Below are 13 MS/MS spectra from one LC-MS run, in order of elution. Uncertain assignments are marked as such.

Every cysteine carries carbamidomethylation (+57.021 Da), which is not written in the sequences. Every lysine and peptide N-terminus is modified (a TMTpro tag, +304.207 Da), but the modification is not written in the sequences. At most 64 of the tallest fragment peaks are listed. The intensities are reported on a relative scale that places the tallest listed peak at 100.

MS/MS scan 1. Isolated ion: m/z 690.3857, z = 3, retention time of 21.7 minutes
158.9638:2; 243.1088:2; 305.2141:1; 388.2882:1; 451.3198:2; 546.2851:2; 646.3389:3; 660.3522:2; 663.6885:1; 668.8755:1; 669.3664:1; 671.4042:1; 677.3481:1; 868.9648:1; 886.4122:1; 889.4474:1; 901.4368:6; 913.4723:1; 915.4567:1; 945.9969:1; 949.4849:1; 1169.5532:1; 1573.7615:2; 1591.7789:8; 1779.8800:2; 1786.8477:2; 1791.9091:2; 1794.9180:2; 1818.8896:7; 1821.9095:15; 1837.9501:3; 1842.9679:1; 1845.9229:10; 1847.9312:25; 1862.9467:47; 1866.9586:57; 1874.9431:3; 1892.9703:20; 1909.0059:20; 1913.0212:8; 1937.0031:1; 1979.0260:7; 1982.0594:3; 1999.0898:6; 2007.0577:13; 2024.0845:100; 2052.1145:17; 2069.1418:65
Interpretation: no peptide assigned

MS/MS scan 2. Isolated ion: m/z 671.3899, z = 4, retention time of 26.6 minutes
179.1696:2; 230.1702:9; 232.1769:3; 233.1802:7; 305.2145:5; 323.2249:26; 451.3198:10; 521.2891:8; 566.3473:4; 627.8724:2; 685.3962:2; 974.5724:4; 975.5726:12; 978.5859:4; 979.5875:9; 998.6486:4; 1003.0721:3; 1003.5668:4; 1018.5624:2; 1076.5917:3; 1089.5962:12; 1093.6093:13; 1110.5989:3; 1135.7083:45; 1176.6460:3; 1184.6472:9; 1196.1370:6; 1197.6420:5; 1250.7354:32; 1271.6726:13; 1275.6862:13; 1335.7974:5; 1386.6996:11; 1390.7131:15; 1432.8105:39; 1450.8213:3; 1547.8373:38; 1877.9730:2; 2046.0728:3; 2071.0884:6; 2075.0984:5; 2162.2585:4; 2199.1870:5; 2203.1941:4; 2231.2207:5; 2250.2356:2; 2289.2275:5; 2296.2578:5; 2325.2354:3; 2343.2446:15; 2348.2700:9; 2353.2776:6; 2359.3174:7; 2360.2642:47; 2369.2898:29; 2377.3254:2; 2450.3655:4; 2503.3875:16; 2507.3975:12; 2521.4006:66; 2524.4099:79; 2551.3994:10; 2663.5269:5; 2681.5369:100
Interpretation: no peptide assigned

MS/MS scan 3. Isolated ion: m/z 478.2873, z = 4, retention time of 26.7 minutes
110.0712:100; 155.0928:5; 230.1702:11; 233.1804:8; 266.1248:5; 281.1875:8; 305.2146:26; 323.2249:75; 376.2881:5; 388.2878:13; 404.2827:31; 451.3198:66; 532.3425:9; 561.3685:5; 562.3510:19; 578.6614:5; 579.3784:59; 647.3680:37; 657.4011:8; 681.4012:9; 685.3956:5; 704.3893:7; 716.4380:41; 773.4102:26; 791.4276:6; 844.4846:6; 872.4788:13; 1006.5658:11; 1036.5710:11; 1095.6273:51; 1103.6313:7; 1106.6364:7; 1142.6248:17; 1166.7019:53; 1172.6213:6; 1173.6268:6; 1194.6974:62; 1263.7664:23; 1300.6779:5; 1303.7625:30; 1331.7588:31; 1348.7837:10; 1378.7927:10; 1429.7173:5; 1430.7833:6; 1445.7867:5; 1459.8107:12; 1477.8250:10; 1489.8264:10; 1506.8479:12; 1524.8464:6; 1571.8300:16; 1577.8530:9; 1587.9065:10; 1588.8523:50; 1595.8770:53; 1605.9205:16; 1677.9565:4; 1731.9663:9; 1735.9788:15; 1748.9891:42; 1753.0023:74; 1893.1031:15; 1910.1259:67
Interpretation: no reliable match

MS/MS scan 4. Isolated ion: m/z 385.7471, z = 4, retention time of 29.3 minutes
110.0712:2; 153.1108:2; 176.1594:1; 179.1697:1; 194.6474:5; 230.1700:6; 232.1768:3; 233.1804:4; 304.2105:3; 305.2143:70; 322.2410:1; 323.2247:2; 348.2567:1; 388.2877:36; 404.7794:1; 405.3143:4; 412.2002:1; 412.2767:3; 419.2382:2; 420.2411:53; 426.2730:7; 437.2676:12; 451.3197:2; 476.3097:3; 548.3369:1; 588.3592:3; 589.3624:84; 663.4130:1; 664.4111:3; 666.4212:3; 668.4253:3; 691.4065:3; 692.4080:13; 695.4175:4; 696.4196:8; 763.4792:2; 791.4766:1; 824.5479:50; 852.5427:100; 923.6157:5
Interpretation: no confident match

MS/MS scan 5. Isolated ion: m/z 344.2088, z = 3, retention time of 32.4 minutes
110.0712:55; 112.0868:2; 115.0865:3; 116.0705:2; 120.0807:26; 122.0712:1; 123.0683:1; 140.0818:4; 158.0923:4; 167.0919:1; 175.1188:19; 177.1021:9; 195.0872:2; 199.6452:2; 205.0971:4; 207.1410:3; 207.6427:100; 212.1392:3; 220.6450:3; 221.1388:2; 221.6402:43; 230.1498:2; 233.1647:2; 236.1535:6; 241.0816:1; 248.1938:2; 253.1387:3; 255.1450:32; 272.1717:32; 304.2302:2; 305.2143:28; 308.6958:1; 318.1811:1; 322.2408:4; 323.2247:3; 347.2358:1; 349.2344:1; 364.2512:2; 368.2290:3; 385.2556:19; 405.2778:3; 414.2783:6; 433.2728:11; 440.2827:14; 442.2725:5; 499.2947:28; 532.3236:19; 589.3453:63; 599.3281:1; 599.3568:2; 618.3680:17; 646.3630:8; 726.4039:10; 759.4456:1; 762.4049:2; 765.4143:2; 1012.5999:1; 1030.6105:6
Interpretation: unassigned

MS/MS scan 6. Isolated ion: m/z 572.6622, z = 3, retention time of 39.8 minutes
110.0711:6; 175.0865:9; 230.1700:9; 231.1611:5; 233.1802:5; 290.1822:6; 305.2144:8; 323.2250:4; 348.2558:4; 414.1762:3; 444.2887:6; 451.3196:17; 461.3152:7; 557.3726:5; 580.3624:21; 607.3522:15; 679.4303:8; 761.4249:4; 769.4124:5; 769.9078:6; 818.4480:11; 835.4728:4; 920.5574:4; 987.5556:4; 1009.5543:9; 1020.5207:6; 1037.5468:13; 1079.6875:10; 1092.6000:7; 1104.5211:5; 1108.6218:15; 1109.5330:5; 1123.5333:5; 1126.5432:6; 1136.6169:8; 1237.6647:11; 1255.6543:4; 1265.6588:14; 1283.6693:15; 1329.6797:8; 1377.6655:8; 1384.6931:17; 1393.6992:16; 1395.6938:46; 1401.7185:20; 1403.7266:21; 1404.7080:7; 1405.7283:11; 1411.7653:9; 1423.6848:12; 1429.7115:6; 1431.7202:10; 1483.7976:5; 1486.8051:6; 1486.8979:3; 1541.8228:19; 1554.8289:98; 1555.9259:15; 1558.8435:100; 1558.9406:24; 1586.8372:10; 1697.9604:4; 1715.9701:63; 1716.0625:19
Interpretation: unknown

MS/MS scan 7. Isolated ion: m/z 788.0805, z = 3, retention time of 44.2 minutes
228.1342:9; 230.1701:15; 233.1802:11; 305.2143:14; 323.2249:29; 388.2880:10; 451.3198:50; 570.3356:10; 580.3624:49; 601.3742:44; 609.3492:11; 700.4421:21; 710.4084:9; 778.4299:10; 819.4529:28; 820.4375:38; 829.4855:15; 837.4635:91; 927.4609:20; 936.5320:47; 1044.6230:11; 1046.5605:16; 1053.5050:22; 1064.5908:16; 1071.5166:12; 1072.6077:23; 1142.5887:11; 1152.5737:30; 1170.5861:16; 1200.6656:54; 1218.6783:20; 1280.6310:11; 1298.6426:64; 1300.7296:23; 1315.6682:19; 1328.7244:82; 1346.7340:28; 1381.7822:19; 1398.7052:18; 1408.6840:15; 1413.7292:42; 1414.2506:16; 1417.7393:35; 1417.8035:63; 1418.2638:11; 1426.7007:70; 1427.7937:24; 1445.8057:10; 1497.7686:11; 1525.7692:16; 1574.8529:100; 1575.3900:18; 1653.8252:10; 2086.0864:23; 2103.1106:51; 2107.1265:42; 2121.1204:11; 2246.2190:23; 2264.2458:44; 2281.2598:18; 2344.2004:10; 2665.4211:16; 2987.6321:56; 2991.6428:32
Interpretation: unidentified

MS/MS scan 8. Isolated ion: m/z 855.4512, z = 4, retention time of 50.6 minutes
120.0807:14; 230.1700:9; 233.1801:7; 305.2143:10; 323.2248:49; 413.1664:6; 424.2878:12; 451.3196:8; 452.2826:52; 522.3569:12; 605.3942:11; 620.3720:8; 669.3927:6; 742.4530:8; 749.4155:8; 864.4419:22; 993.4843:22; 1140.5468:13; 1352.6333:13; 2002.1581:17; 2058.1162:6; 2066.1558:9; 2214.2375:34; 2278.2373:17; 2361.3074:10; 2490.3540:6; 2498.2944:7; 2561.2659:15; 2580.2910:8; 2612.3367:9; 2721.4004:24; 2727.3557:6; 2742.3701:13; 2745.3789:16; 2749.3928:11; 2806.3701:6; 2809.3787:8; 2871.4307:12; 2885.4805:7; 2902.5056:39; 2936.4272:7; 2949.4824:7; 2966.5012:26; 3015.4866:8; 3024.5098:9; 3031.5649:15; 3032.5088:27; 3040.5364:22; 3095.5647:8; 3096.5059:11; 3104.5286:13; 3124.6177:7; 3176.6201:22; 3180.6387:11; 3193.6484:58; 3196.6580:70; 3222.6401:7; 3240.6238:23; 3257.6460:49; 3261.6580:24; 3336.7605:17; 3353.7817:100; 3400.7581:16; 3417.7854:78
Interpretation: unknown

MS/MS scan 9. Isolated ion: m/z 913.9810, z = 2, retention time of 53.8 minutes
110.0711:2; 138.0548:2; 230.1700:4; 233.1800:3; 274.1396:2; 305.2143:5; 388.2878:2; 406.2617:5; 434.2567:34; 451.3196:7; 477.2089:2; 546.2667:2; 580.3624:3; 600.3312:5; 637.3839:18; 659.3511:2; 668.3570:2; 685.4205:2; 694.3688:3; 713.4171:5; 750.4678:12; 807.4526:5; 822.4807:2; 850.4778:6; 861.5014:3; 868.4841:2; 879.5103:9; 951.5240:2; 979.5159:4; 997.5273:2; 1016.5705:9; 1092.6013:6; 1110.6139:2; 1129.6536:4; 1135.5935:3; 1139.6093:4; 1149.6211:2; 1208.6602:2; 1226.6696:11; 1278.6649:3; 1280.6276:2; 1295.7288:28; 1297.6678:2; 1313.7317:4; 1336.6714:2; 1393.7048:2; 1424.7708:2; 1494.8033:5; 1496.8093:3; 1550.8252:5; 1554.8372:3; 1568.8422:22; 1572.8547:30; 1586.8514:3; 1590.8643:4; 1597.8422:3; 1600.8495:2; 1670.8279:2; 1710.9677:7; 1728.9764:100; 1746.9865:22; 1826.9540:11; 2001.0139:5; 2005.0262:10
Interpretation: no confident match

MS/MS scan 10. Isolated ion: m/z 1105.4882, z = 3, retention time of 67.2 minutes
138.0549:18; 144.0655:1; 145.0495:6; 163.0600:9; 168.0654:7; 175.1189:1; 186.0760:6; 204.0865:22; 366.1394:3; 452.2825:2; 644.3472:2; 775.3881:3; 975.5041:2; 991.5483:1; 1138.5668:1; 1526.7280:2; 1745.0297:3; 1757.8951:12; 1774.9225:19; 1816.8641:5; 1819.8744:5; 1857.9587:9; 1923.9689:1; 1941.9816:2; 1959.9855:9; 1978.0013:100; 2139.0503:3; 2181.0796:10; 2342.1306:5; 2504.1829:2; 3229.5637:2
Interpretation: no reliable match

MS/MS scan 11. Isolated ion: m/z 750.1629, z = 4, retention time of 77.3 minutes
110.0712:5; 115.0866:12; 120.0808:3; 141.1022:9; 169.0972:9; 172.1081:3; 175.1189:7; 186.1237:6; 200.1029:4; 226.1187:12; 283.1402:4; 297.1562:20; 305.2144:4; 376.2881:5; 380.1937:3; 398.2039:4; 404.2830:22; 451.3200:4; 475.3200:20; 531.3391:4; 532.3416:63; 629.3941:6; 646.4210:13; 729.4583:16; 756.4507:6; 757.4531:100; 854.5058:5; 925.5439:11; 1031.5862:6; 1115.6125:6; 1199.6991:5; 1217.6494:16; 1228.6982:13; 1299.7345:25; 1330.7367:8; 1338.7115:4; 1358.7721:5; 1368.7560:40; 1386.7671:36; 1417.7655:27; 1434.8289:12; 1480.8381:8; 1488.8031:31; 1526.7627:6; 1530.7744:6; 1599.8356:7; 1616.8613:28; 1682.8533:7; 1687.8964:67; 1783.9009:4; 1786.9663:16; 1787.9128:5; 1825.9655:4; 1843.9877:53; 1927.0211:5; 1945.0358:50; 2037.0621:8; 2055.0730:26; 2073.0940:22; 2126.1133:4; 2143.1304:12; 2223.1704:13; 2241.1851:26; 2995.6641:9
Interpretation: unidentified

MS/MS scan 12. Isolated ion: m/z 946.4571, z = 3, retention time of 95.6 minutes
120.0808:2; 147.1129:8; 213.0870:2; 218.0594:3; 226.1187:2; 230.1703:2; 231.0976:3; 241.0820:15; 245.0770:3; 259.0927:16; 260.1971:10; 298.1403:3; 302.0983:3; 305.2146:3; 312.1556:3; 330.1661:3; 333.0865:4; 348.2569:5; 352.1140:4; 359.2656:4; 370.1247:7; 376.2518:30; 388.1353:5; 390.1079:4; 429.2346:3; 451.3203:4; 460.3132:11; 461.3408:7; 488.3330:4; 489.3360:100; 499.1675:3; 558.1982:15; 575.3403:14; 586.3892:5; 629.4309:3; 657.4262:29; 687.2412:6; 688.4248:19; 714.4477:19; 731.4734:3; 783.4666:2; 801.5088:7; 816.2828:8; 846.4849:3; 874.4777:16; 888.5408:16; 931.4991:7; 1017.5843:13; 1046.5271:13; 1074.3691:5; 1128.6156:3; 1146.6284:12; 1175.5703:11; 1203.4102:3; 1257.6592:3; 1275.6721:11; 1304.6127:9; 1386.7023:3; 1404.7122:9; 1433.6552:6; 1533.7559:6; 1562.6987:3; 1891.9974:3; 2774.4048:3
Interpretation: none found

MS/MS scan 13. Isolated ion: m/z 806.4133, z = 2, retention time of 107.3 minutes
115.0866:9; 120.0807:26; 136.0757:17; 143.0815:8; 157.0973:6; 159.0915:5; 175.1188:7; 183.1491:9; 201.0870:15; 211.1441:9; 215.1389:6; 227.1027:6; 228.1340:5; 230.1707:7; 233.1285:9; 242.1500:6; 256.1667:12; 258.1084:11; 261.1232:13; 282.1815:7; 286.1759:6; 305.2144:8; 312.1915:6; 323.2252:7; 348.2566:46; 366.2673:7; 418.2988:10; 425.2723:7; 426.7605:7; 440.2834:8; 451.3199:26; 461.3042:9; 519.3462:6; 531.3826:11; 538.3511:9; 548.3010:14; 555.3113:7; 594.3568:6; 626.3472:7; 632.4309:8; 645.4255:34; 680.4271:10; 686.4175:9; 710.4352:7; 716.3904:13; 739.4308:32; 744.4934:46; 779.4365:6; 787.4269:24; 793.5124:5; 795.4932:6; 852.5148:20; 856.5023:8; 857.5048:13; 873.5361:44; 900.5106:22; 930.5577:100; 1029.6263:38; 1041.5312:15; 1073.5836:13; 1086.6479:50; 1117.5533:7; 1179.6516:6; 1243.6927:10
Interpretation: no peptide assigned

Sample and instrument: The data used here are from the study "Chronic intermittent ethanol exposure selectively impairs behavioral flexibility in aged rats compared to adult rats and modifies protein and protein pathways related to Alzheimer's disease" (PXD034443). organism=Rattus norvegicus. Conditions of this sample: material: hippocampus; time: aged (70 weeks old at start); tmt mix: ethanol gavage and water gavage rats; fraction: 10. The digest was prepared with trypsin. Instrument used: Q Exactive HF.